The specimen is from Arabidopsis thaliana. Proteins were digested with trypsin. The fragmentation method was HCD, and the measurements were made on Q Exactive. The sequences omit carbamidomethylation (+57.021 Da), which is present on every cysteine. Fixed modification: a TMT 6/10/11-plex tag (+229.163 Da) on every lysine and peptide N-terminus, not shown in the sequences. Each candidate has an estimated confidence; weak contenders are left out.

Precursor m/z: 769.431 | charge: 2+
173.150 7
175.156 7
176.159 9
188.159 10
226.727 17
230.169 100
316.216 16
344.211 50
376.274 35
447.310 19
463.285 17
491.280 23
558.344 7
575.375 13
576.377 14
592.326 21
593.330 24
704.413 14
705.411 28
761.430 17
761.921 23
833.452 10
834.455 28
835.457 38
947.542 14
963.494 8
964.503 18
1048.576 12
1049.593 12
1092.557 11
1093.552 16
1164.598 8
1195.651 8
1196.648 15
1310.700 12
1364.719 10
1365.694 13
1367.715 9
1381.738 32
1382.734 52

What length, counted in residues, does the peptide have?
Peptide length = 9 residues.

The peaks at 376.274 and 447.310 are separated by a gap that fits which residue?
The gap equals 71.036 and corresponds to alanine (A), which has a residue mass of 71.037.

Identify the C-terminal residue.
The residue is lysine (K).

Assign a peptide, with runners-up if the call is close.
NFTLEEQAK, probability 0.99

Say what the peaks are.
230.17 = tag ion; 316.22 = a1; 344.21 = b1; 376.27 = y1; 447.31 = y2; 463.29 = a2; 491.28 = b2; 558.34 = y3-NH3; 575.38 = y3; 592.33 = b3; 704.41 = y4; 705.41 = b4; 833.45 = y5; 834.46 = b5; 963.49 = b6

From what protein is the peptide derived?
Trifunctional UDP-glucose 4,6-dehydratase/UDP-4-keto-6-deoxy-D-glucose 3,5-epimerase/UDP-4-keto-L-rhamnose-reductase RHM1 (RHM1, Q9SYM5), residues 620 to 628; the same sequence is also encoded elsewhere (other genes: 3).

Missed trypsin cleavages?
No site was missed.